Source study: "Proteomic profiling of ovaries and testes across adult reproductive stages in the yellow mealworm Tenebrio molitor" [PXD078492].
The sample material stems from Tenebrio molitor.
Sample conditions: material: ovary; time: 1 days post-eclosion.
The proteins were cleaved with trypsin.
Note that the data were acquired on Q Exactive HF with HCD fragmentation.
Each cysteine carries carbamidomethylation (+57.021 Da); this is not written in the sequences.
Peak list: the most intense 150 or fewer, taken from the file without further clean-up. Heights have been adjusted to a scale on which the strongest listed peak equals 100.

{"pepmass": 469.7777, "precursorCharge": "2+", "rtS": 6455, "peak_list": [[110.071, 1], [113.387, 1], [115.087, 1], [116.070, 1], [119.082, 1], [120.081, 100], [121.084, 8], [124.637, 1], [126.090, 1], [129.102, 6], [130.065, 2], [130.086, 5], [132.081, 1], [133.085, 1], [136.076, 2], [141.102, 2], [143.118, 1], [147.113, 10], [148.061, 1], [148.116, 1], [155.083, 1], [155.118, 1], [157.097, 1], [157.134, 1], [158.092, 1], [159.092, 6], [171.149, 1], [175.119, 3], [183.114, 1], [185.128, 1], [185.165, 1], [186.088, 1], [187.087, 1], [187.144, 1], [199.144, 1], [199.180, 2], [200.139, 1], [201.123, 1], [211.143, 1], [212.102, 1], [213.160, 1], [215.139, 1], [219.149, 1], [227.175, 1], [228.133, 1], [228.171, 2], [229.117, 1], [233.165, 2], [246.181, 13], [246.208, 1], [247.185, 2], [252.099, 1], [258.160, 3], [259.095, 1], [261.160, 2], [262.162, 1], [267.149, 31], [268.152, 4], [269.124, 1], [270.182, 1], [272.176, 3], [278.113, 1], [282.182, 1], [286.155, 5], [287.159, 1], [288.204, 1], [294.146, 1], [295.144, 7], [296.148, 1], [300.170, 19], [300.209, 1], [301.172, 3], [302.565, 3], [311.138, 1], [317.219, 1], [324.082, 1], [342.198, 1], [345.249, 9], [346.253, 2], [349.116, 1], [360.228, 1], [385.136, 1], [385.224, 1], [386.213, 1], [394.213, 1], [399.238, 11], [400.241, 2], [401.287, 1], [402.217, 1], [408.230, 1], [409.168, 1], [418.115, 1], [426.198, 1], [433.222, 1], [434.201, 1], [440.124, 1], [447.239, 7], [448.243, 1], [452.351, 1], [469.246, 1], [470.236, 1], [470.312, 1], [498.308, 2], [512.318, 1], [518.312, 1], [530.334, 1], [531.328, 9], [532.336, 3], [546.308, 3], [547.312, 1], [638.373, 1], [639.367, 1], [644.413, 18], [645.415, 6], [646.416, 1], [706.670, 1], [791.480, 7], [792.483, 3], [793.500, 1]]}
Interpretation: FFLWVVK
Chance of being right: 99%
Chemical formula: C51H71N9O8
Order not shown by the fragments: none
Peak identities: 120.081 imm F, 121.084 imm F isotope, 129.102 y1-H2O, 130.086 y1-NH3, 147.113 y1, 148.116 y1 isotope, 159.092 imm W, 171.149 int(VV-CO), 199.144 int(VV), 228.171 y2-H2O, 233.165 int(FL-CO), 246.181 y2, 247.185 y2 isotope, 258.160 int(WV-CO), 261.160 int(FL), 267.149 a2, 268.152 a2 isotope, 272.176 int(LW-CO), 286.155 int(WV), 287.159 int(WV) isotope, 295.144 b2, 296.148 b2 isotope, 300.170 int(LW), 301.172 int(LW) isotope, 345.249 y3, 346.253 y3 isotope, 385.224 int(WVV), 399.238 int(LWV), 400.241 int(LWV) isotope, 408.230 b3, 447.239 int(FLW), 448.243 int(FLW) isotope, 498.308 int(LWVV), 531.328 y4, 532.336 y4 isotope, 546.308 int(FLWV), 547.312 int(FLWV) isotope, 644.413 y5, 645.415 y5 isotope, 646.416 y5 2nd isotope, 791.480 y6, 792.483 y6 isotope